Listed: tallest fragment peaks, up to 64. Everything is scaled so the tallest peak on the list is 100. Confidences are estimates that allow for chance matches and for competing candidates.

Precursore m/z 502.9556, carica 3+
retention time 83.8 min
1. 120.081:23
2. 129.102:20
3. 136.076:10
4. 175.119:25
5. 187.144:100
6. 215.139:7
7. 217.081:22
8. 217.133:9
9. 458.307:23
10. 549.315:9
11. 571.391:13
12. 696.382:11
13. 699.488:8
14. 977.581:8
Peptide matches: {"TLTDVYDKIGLLR": "99%"}
Modifications: none; Elemental formula: C68H115N17O21; Calculated monoisotopic mass: 1505.8453 Da; Precursor error: -0.2 ppm; Matched intensity: 75%; Bonds covered: 6 of 12; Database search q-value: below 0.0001; Observed mass: 1505.845 Da
Peak identities:
136.076: Y immonium
175.119: y1
187.144: a2
215.139: b2
217.081: TD internal
458.307: y4
571.391: y5
699.488: y6
977.581: y8

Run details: Sample source (organism): Microbacterium sp. LEw-1055. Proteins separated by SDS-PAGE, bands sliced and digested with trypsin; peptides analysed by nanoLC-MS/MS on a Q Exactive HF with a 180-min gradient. Sample conditions: strain: Viu22. Enzymatic digestion was performed using trypsin. The measurements were made on Q Exactive HF.